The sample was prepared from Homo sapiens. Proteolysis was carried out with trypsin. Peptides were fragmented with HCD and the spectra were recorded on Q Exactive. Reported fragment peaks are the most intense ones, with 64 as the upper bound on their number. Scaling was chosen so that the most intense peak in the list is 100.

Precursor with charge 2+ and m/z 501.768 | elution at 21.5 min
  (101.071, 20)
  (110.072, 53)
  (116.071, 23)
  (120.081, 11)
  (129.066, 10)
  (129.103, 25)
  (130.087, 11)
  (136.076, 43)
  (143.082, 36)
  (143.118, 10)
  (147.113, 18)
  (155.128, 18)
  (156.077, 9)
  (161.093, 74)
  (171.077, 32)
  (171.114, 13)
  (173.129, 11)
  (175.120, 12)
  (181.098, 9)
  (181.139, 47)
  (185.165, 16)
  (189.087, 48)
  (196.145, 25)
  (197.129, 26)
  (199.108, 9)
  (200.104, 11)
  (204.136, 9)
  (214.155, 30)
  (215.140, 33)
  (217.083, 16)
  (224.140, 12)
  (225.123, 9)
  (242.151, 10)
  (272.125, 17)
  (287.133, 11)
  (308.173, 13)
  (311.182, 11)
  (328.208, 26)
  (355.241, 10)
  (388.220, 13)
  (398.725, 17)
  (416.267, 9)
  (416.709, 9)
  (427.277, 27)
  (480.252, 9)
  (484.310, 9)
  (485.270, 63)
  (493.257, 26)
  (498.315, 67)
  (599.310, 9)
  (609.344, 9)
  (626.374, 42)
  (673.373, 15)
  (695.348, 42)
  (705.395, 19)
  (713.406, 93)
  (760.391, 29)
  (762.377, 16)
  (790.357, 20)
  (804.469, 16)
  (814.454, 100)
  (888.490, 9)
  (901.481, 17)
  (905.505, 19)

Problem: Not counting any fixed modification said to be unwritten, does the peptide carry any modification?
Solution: Yes, this peptide carries a heavy SILAC label on R9.

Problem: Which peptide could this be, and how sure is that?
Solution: TSTSQAVFR[+6.0201]
How sure: high

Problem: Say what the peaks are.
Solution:
- 814.454: y(7)
- 713.406: y(6)
- 161.093: a(2)
- 498.315: y(4)
- 189.087: b(2)
- 181.139: y(1)
- 626.374: y(5)
- 171.077: b(2)-H2O
- 427.277: y(3)
- 493.257: p-NH3++
- 328.208: y(2)
- 101.071: imm(Q)
- 901.481: y(8)
- 272.125: b(3)-H2O
- 398.725: y(7)-H2O++
- 171.114: internal-AV
- 120.081: imm(F)
- 311.182: y(2)-NH3
- 200.104: internal-QA
- 287.133: internal-SQA
- 143.118: internal-AV-CO
- 609.344: y(5)-NH3

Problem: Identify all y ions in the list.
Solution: y1, y2, y3, y4, y5, y6, y7 and y8.

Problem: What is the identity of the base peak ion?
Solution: m/z 814.454: y(7), the last 7 residues (TSQAVFR), charge 1+.

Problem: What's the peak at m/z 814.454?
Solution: The peak at m/z 814.454 belongs to y(7), i.e. the last 7 residues (TSQAVFR), charge 1+.

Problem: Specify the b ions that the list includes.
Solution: b2.